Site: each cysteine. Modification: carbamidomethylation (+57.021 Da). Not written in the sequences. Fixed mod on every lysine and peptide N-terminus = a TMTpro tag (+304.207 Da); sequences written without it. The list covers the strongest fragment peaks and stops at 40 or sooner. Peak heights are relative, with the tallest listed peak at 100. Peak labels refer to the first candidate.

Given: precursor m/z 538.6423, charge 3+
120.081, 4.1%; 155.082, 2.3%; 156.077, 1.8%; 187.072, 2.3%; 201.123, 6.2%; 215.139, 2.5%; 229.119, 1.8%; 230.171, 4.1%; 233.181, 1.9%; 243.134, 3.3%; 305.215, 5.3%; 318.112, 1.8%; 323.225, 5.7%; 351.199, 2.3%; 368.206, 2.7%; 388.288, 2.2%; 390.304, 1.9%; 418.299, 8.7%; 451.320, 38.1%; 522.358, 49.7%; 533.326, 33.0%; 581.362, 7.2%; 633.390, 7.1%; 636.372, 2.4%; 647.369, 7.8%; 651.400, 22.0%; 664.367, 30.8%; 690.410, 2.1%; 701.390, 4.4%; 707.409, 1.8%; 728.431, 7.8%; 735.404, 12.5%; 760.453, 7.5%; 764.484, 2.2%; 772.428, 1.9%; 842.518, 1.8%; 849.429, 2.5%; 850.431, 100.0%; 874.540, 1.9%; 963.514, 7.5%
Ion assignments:
| m/z | ion |
|---|---|
| 187.072 | AD internal |
| 201.123 | DL-CO internal |
| 215.139 | LE-CO internal |
| 229.119 | DL internal |
| 243.134 | LE internal |
| 305.215 | intact tag |
| 318.112 | DMA internal |
| 390.304 | a(1) |
| 418.299 | b(1) |
| 451.320 | y(1) |
| 522.358 | y(2) |
| 533.326 | b(2) |
| 633.390 | y(3)-H2O |
| 636.372 | a(3) |
| 651.400 | y(3) |
| 664.367 | b(3) |
| 707.409 | a(4) |
| 735.404 | b(4) |
| 764.484 | y(4) |
| 850.431 | b(5) |
| 963.514 | b(6) |
Candidate: LDMADLEAK (very strong, 99%)
Modified residues: only the fixed ones; Molecular formula: C58[13C]14H122N12[15N]4O22S; Theoretical neutral mass: 1612.8991 Da; Error: +3.7 ppm; Explained intensity: 83%; Backbone bonds with an ion: 8 of 8; Protein: 2-amino-3-ketobutyrate coenzyme A ligase, mitochondrial (Gcat, O88986); Location: 176-184; Precursor neutral mass: 1612.905 Da; Termini: one end was not made by the enzyme

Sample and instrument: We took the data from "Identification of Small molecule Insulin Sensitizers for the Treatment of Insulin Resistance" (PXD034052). Sample organism: Mus musculus. Recorded for this sample: multiplex: pooled TMTpro-16plex channels of mixed experimental conditions. Peptides were generated by digestion with trypsin. The peptide ions were fragmented by HCD; the mass spectrometer was Orbitrap Eclipse.